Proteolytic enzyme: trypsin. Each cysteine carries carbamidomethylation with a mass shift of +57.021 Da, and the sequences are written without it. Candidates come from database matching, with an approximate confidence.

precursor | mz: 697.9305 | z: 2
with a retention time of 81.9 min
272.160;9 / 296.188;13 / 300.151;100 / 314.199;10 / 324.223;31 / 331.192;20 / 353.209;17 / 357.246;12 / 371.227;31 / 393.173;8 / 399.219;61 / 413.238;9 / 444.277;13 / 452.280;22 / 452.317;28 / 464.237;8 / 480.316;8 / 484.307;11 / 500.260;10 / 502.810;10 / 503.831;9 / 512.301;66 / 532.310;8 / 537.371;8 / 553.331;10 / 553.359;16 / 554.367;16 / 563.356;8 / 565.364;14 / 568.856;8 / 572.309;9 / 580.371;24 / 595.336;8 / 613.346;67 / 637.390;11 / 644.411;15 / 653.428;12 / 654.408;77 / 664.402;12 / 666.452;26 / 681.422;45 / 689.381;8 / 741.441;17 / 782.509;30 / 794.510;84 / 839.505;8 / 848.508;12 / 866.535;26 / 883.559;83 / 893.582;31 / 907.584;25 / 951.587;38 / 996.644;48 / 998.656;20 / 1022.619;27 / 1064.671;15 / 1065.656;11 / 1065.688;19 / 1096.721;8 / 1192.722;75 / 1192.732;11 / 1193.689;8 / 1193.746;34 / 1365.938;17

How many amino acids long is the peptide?
Residues: 13.

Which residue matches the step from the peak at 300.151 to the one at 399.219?
The gap equals 99.068 and corresponds to valine (V), which has a residue mass of 99.068.

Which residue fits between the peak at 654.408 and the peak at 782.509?
Observed 128.101, residue mass 128.095, matched to lysine (K).

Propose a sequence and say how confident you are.
GLEVLTKPLLQLA
Match confidence: high, 99%

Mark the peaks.
  331.192 y3
  444.277 y4
  654.408 y6
  782.509 y7
  883.559 y8
  996.644 y9
  300.151 b3
  399.219 b4
  512.301 b5
  613.346 b6
  741.441 b7
  371.227 b7(2+)
  951.587 b9
  1064.671 b10
  1192.732 b11
  637.390 y6-NH3
  866.535 y8-NH3
  595.336 b6-H2O
  644.411 b12-H2O(2+)
  272.160 a3
  484.307 a5
  324.223 PLL internal
  452.280 PLLQ internal
  452.317 KPLL internal
  565.364 PLLQL internal

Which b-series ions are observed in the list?
b3, b4, b5, b6, b7, b9, b10 and b11.

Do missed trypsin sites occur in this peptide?
None present.

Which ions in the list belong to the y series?
y3, y4, y6, y7, y8 and y9.